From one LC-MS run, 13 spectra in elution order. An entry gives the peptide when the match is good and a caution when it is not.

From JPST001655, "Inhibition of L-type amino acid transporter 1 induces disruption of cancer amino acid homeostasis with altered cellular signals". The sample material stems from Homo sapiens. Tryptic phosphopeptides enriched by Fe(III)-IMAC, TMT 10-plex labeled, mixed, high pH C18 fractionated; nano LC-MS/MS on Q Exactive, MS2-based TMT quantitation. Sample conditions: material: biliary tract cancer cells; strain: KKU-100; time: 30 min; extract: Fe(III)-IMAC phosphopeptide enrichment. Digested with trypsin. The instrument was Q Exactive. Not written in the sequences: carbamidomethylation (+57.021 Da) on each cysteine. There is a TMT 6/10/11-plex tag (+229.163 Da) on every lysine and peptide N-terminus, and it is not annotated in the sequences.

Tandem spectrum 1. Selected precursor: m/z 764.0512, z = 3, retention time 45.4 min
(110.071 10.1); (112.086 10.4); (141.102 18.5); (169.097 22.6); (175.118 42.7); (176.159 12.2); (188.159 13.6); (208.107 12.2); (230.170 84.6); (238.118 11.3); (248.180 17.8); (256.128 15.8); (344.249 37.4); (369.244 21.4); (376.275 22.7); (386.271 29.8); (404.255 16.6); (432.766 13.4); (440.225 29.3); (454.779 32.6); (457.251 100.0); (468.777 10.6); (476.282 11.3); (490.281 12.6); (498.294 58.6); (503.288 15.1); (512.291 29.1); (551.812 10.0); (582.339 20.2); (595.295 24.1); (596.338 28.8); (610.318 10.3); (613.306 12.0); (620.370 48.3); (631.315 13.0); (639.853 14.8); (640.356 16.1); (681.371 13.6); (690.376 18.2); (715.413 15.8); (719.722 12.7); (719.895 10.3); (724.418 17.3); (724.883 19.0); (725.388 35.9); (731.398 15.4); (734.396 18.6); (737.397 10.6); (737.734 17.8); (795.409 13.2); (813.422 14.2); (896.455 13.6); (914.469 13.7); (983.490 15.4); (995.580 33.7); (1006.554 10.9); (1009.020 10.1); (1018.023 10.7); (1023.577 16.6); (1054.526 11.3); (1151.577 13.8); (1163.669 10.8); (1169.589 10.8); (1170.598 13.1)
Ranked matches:
1. RPPGPTTSPASTSLSS[Phospho]PGQR [45%]
2. RPPGPTTSPASTS[Phospho]LSSPGQR [35%]
3. RPPGPTTSPASTSLS[Phospho]SPGQR [5%]
Marked peaks (top candidate): 112.086 R-17 immonium | 141.102 internal PA-28 | 169.097 internal PA | 175.118 y1 | 230.170 whole tag | 238.118 internal GPT-18 | 256.128 internal GPT | 386.271 b1 | 440.225 y4-17 | 457.251 y4 | 468.777 b7^2 | 503.288 b8-18^2 | 512.291 b8^2 | 551.812 b9-18^2 | 596.338 b10^2 | 613.306 y6-98 | 620.370 b4-17 | 639.853 b11^2 | 640.356 b11^2 13C | 681.371 b12-18^2 | 690.376 b12^2 | 724.883 b13-18^2 | 731.398 p-98^3 | 813.422 y8-98 | 914.469 y9-98 | 995.580 a8 | 1006.554 b8-17 | 1023.577 b8 | 1169.589 y12-98 | 1170.598 y12-98 13C

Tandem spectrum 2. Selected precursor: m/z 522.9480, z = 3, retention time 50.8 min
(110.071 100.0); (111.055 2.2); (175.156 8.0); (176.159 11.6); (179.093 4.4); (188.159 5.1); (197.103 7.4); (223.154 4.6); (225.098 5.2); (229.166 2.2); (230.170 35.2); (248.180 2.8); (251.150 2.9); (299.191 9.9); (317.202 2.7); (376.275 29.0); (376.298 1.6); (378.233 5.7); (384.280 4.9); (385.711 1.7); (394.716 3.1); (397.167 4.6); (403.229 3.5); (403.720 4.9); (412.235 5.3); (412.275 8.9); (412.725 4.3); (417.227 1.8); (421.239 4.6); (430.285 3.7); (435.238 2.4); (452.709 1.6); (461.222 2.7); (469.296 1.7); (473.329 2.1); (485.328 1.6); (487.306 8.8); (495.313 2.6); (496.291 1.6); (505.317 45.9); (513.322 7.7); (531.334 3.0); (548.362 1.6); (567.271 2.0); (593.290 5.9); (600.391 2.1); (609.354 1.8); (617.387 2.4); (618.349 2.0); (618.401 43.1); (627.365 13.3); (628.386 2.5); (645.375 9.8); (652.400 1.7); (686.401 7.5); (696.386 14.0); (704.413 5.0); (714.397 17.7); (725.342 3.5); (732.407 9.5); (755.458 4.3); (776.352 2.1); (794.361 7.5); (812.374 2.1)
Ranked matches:
1. S[Phospho]LTNSHLEK [50%]
2. SLT[Phospho]NSHLEK [40%]
3. SLTNS[Phospho]HLEK [5%]
Marked peaks (top candidate): 110.071 H immonium | 197.103 internal SH-28 | 223.154 internal HL-28 | 225.098 internal SH | 230.170 whole tag | 251.150 internal HL | 376.275 y1 | 378.233 y4^2 | 397.167 b1 | 412.275 b2-98 | 487.306 y2-18 | 505.317 y2 | 513.322 b3-98 | 593.290 b3-18 | 600.391 y3-18 | 618.401 y3 | 627.365 b4-98 | 714.397 b5-98 | 725.342 b4 | 755.458 y4 | 794.361 b5-18 | 812.374 b5

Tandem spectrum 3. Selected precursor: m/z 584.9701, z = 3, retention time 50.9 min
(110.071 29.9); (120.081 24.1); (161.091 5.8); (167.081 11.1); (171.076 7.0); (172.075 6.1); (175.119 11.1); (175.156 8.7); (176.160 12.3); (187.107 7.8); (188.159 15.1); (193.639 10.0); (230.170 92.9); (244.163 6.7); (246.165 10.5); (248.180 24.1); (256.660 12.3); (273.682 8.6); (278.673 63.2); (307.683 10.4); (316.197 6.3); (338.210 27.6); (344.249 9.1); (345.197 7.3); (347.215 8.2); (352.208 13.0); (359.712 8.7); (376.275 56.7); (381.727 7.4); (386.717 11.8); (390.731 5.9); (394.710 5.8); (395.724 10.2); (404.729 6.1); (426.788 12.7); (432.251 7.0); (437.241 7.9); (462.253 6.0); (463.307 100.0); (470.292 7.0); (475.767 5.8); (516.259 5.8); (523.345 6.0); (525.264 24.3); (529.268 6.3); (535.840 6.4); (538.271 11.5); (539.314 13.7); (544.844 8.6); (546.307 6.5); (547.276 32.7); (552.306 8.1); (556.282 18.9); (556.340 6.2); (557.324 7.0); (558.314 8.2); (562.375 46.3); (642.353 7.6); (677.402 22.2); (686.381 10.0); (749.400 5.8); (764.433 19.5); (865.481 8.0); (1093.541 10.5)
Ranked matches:
1. RTS[Phospho]FSTSDVSK [98%]
Marked peaks: 120.081 F immonium | 187.107 internal VS | 193.639 b1^2 | 230.170 whole tag | 244.163 b2^2 | 278.673 b3-98^2 | 352.208 b4-98^2 | 376.275 y1 | 395.724 b5-98^2 | 463.307 y2 | 470.292 b2-17 | 547.276 b8-98^2 | 552.306 p-98^3 | 556.340 b3-98 | 562.375 y3 | 677.402 y4 | 764.433 y5 | 865.481 y6 | 1093.541 b8-98

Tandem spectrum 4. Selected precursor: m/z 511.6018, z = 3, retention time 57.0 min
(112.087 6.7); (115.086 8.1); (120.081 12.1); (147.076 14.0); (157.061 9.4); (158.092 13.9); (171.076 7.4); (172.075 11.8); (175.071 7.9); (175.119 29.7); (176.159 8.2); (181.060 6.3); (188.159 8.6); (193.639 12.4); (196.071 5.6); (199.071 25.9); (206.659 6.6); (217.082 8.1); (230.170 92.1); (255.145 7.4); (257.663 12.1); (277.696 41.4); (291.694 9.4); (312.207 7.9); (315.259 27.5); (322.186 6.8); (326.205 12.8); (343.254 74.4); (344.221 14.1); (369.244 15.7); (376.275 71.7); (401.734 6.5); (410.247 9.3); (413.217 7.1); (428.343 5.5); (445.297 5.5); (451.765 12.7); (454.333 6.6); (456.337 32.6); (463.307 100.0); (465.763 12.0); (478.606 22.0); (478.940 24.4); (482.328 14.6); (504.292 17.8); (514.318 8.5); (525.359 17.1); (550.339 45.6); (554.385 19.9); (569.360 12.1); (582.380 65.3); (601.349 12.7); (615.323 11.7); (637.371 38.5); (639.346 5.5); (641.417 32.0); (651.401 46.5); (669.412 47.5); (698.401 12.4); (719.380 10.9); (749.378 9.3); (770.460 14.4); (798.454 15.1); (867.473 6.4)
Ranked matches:
1. LLS[Phospho]GSESSSK [95%]
Marked peaks: 147.076 internal SS-28 | 157.061 internal SS-18 | 175.071 internal SS | 199.071 internal SE-18 | 217.082 internal SE | 230.170 whole tag | 315.259 a1 | 343.254 b1 | 376.275 y1 | 428.343 a2 | 445.297 y2-18 | 456.337 b2 | 463.307 y2 | 478.940 p-98^3 | 525.359 b3-98 | 550.339 y3 | 582.380 b4-98 | 637.371 y4 | 669.412 b5-98 | 749.378 b5-18 | 798.454 b6-98

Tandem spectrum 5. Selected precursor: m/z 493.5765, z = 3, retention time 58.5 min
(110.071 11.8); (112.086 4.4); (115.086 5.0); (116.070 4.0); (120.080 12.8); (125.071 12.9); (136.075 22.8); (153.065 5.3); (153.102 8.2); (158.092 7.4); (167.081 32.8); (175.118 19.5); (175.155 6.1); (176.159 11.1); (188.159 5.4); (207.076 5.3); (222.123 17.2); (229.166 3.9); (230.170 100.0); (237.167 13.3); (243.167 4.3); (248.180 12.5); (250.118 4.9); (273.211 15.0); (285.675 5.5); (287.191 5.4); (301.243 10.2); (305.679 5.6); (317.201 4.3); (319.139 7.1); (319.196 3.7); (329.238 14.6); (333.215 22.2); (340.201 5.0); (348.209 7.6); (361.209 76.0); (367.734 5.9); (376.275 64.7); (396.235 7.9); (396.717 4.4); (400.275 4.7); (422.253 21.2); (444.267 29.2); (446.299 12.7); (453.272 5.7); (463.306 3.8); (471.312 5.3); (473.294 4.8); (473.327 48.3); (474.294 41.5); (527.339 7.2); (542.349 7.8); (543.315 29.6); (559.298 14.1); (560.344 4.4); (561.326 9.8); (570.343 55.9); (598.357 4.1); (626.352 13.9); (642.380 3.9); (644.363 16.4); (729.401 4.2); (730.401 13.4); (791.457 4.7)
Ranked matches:
1. MIST[Phospho]PS[Phospho]PK [95%]
Marked peaks: 230.170 whole tag | 237.167 y2^2 | 333.215 a1 | 361.209 b1 | 376.275 y1 | 446.299 a2 | 473.327 y2 | 474.294 b2 | 542.349 y3-98 | 543.315 b3-18 | 561.326 b3 | 644.363 b4-98

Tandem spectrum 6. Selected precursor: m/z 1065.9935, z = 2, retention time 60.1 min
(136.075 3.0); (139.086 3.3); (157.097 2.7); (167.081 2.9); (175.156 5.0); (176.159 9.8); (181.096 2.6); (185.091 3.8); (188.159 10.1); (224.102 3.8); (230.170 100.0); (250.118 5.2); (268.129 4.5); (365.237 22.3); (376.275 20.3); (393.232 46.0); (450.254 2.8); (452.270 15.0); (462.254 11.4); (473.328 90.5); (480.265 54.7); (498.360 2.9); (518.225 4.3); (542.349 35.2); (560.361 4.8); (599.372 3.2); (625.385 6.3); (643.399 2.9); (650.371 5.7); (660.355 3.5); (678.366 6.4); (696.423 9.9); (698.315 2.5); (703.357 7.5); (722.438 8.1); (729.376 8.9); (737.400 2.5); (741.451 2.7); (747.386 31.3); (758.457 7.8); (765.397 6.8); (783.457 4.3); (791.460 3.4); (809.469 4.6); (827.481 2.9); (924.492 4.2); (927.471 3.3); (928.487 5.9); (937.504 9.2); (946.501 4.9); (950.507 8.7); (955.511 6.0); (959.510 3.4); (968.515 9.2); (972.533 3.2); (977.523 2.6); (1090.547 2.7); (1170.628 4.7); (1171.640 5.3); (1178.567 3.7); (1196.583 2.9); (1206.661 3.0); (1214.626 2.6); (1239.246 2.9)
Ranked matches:
1. YSPTSPT[Phospho]YS[Phospho]PTSPK [45%]
2. YSPTS[Phospho]PTYS[Phospho]PTSPK [25%]
3. YSPTSPTY[Phospho]S[Phospho]PTSPK [20%]
Marked peaks (top candidate): 136.075 Y immonium | 157.097 internal SP-28 | 167.081 internal SP-18 | 185.091 internal SP | 230.170 whole tag | 365.237 a1 | 376.275 y1 | 393.232 b1 | 452.270 a2 | 462.254 b2-18 | 473.328 y2 | 480.265 b2 | 542.349 y3-18 | 560.361 y3 | 643.399 y4-18 | 650.371 a4 | 660.355 b4-18 | 678.366 b4 | 737.400 a5 | 747.386 b5-18 | 758.457 y5 | 765.397 b5 | 827.481 y6-98

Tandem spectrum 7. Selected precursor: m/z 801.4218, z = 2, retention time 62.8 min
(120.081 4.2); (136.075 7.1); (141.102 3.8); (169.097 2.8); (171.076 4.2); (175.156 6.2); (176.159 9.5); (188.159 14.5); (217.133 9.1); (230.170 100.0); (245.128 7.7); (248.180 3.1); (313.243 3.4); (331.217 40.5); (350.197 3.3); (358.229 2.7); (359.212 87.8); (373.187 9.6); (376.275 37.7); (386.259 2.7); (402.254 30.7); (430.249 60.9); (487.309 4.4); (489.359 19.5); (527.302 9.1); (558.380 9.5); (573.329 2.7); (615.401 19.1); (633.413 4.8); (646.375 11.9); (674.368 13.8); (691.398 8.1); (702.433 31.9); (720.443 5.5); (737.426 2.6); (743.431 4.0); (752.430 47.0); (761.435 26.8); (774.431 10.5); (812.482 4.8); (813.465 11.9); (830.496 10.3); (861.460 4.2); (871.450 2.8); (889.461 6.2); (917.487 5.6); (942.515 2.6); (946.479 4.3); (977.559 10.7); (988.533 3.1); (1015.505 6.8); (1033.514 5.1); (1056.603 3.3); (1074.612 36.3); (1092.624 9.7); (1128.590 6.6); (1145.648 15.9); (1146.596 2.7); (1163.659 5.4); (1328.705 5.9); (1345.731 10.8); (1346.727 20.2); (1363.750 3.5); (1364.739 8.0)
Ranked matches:
1. EAPFQSGS[Phospho]LK [98%]
Marked peaks: 120.081 F immonium | 141.102 internal AP-28 | 169.097 internal AP | 217.133 internal PF-28 | 230.170 whole tag | 245.128 internal PF | 331.217 a1 | 359.212 b1 | 373.187 internal PFQ | 376.275 y1 | 402.254 a2 | 430.249 b2 | 489.359 y2 | 527.302 b3 | 558.380 y3-98 | 573.329 y9-98^2 | 615.401 y4-98 | 646.375 a4 | 674.368 b4 | 702.433 y5-98 | 752.430 p-98^2 | 830.496 y6-98 | 861.460 a6 | 871.450 b6-18 | 889.461 b6 | 946.479 b7 | 977.559 y7-98 | 1015.505 b8-98 | 1074.612 y8-98 | 1128.590 b9-98 | 1145.648 y9-98

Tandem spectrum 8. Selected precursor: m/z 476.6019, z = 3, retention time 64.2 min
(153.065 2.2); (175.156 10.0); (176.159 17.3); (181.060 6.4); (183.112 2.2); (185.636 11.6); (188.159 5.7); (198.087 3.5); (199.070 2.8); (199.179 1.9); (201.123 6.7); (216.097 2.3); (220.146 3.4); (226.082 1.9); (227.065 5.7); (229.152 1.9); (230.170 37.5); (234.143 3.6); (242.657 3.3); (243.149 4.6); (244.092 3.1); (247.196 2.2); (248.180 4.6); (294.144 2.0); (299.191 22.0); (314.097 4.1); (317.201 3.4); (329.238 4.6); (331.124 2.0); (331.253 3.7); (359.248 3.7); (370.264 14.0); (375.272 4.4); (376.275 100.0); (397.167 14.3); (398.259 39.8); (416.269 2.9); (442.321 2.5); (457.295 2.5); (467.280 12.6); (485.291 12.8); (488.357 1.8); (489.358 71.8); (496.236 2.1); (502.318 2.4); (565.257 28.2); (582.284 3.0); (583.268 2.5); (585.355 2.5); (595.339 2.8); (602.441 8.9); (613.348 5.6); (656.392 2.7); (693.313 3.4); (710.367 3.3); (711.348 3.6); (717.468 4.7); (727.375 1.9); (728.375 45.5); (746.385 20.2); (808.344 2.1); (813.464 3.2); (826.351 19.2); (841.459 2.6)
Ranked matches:
1. S[Phospho]VSQDLIK [99%]
Marked peaks: 198.087 internal SQ-18 | 216.097 internal SQ | 230.170 whole tag | 244.092 internal QD | 331.124 internal SQD | 359.248 y1-17 | 376.275 y1 | 397.167 b1 | 398.259 b2-98 | 485.291 b3-98 | 489.358 y2 | 496.236 b2 | 565.257 b3-18 | 583.268 b3 | 602.441 y3 | 613.348 b4-98 | 693.313 b4-18 | 717.468 y4 | 728.375 b5-98 | 808.344 b5-18 | 826.351 b5 | 841.459 b6-98

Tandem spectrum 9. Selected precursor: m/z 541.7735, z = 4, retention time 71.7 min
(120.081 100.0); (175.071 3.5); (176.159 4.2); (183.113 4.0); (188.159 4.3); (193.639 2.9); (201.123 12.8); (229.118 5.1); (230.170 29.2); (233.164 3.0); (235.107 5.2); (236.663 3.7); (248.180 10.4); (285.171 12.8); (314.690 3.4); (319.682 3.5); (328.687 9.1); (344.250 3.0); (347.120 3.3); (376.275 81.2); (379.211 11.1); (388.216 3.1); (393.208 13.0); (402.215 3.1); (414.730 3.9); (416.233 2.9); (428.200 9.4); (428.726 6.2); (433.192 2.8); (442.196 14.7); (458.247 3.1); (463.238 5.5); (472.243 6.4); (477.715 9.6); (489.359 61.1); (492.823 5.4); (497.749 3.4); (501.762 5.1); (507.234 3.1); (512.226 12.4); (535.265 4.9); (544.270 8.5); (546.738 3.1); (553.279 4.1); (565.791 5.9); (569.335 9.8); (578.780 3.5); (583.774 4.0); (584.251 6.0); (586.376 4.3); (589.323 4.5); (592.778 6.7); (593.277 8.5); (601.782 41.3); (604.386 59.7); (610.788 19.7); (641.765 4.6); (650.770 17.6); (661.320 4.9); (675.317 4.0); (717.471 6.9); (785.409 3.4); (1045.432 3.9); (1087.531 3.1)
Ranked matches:
1. RNS[Phospho]SEASSGDFLDLK [95%]
Marked peaks: 120.081 F immonium | 175.071 internal SS | 193.639 b1^2 | 201.123 internal LD-28 | 229.118 internal LD | 230.170 whole tag | 285.171 b3-98^2 | 328.687 b4-98^2 | 347.120 internal SSGD | 376.275 y1 | 393.208 b5-98^2 | 428.726 b6-98^2 | 433.192 b5-18^2 | 442.196 b5^2 | 472.243 b7-98^2 | 477.715 b6^2 | 489.359 y2 | 512.226 b7-18^2 | 544.270 b9-98^2 | 569.335 b3-98 | 584.251 b9-18^2 | 586.376 y3-18 | 601.782 b10-98^2 | 604.386 y3 | 641.765 b10-18^2 | 650.770 b10^2 | 675.317 b11-98^2 | 717.471 y4 | 785.409 b5-98 | 1087.531 b9-98

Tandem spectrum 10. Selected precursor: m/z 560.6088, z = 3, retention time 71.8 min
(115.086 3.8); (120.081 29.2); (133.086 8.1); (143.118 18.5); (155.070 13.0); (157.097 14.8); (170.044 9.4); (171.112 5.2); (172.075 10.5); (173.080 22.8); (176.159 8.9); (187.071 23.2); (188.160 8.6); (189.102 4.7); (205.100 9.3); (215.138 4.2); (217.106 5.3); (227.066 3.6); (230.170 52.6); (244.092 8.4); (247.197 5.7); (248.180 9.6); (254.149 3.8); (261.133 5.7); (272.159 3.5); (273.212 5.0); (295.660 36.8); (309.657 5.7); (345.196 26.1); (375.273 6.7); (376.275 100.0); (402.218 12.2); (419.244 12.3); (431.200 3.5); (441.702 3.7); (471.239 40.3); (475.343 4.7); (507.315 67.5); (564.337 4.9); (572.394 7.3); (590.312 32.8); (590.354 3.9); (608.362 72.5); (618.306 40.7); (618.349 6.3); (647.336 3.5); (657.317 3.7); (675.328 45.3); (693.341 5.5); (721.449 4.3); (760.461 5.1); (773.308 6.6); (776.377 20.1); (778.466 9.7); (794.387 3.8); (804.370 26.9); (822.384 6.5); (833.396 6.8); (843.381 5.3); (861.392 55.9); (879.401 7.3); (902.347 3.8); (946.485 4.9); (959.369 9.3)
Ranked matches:
1. DGS[Phospho]FGEGLTMK [99%]
Marked peaks: 120.081 F immonium | 143.118 internal GL-28 | 171.112 internal GL | 187.071 internal GE | 215.138 internal LT | 230.170 whole tag | 244.092 internal GEG | 254.149 internal GLT-18 | 272.159 internal GLT | 345.196 b1 | 376.275 y1 | 402.218 b2 | 471.239 b3-98 | 507.315 y2 | 590.354 y3-18 | 608.362 y3 | 618.306 b4-98 | 675.328 b5-98 | 721.449 y4 | 760.461 y5-18 | 773.308 b5 | 778.466 y5 | 804.370 b6-98 | 861.392 b7-98 | 902.347 b6 | 959.369 b7

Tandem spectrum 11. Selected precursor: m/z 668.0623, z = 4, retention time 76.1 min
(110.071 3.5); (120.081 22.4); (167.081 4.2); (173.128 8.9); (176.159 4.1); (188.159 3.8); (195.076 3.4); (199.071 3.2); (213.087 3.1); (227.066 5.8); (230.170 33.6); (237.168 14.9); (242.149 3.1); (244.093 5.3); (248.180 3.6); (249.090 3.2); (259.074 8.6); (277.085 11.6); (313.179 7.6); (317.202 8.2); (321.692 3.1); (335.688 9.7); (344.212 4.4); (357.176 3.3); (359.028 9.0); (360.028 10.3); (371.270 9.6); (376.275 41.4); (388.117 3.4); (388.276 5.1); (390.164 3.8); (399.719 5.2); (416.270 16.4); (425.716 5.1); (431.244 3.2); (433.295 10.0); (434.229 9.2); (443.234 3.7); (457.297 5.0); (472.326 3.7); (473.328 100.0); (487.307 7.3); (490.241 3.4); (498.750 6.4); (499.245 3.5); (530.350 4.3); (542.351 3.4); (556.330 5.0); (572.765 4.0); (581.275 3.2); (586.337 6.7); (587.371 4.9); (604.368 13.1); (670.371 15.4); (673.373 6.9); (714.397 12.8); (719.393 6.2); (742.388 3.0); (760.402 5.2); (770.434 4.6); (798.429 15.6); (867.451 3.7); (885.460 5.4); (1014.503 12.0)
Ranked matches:
1. SVAS[Phospho]NQSEM[Oxidation]EFSSLQDMPK [99%]
Marked peaks: 120.081 F immonium | 230.170 whole tag | 237.168 y2^2 | 242.149 internal LQ | 244.093 internal QD | 249.090 internal EM[Oxidation]-28 | 259.074 internal EM[Oxidation]-18 | 277.085 internal EM[Oxidation] | 317.202 b1 | 357.176 internal LQD | 376.275 y1 | 388.276 a2 | 416.270 b2 | 473.328 y2 | 487.307 b3 | 556.330 b4-98 | 604.368 y3 | 670.371 b5-98 | 719.393 y4 | 798.429 b6-98 | 885.460 b7-98 | 1014.503 b8-98

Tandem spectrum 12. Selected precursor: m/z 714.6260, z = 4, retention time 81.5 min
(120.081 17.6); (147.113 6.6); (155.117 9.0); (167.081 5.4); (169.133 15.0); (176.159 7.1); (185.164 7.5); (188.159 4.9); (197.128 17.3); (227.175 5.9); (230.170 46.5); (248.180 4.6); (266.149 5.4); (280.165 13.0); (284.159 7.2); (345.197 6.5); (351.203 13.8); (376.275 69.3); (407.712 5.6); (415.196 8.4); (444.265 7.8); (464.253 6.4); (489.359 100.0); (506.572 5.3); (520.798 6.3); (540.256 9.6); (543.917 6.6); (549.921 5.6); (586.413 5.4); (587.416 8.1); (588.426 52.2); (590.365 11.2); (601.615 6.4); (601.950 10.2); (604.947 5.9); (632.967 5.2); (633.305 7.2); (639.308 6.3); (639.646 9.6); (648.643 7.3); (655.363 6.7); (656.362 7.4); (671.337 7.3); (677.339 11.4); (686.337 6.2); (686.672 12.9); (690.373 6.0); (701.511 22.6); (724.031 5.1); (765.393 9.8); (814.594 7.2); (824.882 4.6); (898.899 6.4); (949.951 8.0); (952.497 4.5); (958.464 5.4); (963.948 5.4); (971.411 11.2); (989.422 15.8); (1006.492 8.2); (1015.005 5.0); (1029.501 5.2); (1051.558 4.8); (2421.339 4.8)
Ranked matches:
1. T[Phospho]SSEEEDSRREEPSLLLVLK [40%]
2. TS[Phospho]SEEEDSRREEPSLLLVLK [30%]
3. TSS[Phospho]EEEDSRREEPSLLLVLK [15%]
Marked peaks (top candidate): 230.170 whole tag | 376.275 y1 | 489.359 y2 | 588.426 y3 | 590.365 y13^3 | 701.511 y4 | 814.594 y5 | 952.497 p^3 | 989.422 b7-98

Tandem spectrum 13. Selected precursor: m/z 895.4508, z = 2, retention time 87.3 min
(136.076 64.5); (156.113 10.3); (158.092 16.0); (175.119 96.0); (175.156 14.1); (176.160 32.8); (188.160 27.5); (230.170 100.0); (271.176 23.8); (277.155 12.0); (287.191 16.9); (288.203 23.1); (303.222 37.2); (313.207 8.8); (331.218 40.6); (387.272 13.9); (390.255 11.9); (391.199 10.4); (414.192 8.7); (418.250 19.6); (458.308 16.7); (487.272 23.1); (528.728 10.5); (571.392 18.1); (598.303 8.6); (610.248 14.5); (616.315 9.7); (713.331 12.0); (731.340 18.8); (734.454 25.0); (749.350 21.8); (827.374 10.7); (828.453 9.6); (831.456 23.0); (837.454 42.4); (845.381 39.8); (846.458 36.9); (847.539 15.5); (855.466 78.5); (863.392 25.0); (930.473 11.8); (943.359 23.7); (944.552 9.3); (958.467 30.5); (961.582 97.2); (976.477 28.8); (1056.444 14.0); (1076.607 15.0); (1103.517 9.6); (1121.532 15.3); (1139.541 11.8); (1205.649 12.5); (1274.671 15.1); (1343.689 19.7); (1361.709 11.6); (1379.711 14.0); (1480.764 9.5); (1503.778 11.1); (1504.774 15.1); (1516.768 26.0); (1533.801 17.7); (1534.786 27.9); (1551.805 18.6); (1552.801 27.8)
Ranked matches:
1. TSS[Phospho]EDNLYLAVLR [99%]
Marked peaks: 136.076 Y immonium | 158.092 y1-17 | 175.119 y1 | 230.170 whole tag | 271.176 y2-17 | 277.155 internal LY | 288.203 y2 | 303.222 a1 | 331.218 b1 | 387.272 y3 | 390.255 a2 | 391.199 internal NLY | 418.250 b2 | 458.308 y4 | 487.272 b3-98 | 571.392 y5 | 616.315 b4-98 | 731.340 b5-98 | 734.454 y6 | 845.381 b6-98 | 846.458 p-98^2 | 847.539 y7 | 943.359 b6 | 944.552 y8-17 | 958.467 b7-98 | 961.582 y8 | 1056.444 b7 | 1076.607 y9 | 1121.532 b8-98 | 1205.649 y10 | 1274.671 y11-98 | 1361.709 y12-98